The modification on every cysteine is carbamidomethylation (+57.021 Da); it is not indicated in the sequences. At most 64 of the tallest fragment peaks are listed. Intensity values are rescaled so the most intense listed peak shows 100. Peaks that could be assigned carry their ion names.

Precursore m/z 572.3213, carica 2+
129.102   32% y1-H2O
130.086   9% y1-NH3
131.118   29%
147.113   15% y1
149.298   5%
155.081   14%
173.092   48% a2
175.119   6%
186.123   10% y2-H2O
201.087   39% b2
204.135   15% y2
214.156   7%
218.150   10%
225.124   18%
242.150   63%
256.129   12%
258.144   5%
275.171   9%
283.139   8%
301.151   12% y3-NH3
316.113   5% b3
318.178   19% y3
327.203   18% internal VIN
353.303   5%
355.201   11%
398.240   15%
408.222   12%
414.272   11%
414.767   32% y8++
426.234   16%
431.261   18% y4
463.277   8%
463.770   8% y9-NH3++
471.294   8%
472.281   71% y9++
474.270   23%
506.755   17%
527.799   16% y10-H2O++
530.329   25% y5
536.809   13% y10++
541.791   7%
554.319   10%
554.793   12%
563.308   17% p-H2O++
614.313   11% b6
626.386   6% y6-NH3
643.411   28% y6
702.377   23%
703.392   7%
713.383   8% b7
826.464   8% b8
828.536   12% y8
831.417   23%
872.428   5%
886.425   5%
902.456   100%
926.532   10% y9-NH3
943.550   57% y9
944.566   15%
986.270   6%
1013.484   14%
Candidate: AEN[Deamidated]GKLVINGK
Probability: 50%
Lower-ranked matches: AEN[Deamidated]GKIVLNGK [50%]
Neutral mass: 1142.628 Da

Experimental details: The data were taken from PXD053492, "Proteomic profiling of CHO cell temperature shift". The biological material was derived from Cricetulus griseus. Experimental condition: strain: CHO-K1 (monoclonal antibody producing); material: cells; medium: SFM-II; treatment: 37 °C (no shift). Digestion enzyme: trypsin. The peptide ions were fragmented by HCD; the mass spectrometer was Orbitrap Eclipse.